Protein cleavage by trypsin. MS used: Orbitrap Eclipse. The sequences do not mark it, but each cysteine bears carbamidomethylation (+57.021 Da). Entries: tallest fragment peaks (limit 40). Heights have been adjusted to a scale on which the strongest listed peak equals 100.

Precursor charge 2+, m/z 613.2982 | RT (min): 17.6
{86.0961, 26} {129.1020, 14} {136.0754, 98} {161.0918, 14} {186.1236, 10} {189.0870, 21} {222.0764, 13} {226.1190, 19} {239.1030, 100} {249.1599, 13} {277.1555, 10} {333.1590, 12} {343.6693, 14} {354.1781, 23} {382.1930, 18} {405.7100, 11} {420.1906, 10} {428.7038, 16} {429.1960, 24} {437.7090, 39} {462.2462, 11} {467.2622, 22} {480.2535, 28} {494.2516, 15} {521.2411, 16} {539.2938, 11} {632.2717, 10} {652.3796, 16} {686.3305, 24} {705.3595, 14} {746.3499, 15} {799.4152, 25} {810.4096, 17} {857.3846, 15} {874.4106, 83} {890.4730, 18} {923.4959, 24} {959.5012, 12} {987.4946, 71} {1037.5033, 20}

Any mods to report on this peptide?
Yes, modified as follows: oxidation on M3.

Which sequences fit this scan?
STM(+15.99)GKPQQIYG
Certainty: 99%
Alternatives: none

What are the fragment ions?
239.1030 -> y2, 480.2535 -> y4, 705.3595 -> y6, 890.4730 -> y8, 1037.5033 -> y9, 189.0870 -> b2, 521.2411 -> b5, 746.3499 -> b7, 874.4106 -> b8, 437.7090 -> b8++, 987.4946 -> b9, 494.2516 -> b9++, 810.4096 -> b8-CH4SO, 857.3846 -> b8-NH3, 428.7038 -> b8-H2O++, 429.1960 -> b8-NH3++, 923.4959 -> b9-CH4SO, 161.0918 -> a2, 959.5012 -> a9, 186.1236 -> GK internal, 226.1190 -> PQ internal, 249.1599 -> IY-CO internal, 277.1555 -> IY internal, 333.1590 -> M(+15.99)GK internal, 354.1781 -> PQQ internal, 467.2622 -> PQQI internal, 86.0961 -> immonium L/I, 136.0754 -> immonium Y